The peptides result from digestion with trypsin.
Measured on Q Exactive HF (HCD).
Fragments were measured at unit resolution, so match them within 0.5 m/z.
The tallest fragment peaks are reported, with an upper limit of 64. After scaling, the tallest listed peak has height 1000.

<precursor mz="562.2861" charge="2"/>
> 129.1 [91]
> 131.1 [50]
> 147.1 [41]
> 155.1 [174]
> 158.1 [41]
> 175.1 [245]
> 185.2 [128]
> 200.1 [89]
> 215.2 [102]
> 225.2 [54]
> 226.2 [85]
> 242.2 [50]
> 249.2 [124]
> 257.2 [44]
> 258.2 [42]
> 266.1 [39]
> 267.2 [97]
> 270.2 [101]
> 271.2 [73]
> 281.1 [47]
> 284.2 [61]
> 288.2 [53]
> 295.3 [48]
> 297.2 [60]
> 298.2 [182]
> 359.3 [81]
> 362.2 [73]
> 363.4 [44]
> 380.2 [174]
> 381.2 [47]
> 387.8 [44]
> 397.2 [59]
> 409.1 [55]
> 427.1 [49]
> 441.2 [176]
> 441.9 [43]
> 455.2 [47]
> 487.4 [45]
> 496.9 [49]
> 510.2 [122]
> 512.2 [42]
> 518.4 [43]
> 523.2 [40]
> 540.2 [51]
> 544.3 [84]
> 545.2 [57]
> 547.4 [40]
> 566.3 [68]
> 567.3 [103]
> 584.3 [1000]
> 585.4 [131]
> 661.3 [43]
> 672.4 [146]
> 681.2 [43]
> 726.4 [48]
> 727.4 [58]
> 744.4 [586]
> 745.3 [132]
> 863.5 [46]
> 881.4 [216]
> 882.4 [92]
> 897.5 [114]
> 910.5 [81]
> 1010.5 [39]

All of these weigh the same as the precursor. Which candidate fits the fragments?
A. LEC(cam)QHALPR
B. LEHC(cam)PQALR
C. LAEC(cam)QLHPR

The answer is LEHC(cam)PQALR, option B. Series b and y, matched ions: 6 for A, 12 for B and 5 for C.

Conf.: 0.99
Annotated peaks:
158.1  y1-NH3
175.1  y1
215.2  a2
225.2  b2-H2O
270.2  y2-H2O
288.2  y2
359.3  y3
362.2  b3-H2O
380.2  b3
381.2  b3 isotope
441.2  y7²⁺
487.4  y4
512.2  a4
540.2  b4
566.3  y5-H2O
567.3  y5-NH3
584.3  y5
585.4  y5 isotope
727.4  y6-NH3
744.4  y6
745.3  y6 isotope
881.4  y7
882.4  y7 isotope
1010.5  y8